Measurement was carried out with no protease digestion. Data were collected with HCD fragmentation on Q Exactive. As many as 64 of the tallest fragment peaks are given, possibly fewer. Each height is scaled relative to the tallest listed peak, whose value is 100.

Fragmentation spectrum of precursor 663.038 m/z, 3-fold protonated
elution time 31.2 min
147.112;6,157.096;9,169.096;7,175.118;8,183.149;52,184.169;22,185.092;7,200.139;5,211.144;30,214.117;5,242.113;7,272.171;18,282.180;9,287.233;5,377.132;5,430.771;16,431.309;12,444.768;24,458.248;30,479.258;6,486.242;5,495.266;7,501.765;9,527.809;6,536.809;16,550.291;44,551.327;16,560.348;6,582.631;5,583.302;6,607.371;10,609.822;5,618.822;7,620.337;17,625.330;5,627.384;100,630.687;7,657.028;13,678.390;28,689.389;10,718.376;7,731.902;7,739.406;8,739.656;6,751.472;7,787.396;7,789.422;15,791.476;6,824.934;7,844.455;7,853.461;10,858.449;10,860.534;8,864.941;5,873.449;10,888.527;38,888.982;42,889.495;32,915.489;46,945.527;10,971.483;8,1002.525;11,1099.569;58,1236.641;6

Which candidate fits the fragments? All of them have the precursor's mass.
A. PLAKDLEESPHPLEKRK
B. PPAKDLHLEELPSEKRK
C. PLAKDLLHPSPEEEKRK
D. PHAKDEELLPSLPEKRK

Candidate C. Compare the matched b and y ions: 10 for A, 4 for B, 23 for C and 4 for D.

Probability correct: 0.99
Fragment matches:
- y1, 147.112
- internal PS-28, 157.096
- a2, 183.149
- internal PS, 185.092
- internal AK, 200.139
- b2, 211.144
- b3, 282.180
- y3, 431.309
- b8^2, 444.768
- y7^2, 458.248
- internal DLLH, 479.258
- y8^2, 501.765
- b10-18^2, 527.809
- b10^2, 536.809
- y9^2, 550.291
- y4, 560.348
- y10-18^2, 609.822
- y10^2, 618.822
- y16^3, 630.687
- p-18^3, 657.028
- y5, 689.389
- y12^2, 731.902
- b7, 751.472
- y13^2, 789.422
- y14-18^2, 844.455
- y14^2, 853.461
- a8, 860.534
- b8, 888.527
- y15^2, 888.982
- y7, 915.489
- y16^2, 945.527
- y8, 1002.525
- y9, 1099.569
- y10, 1236.641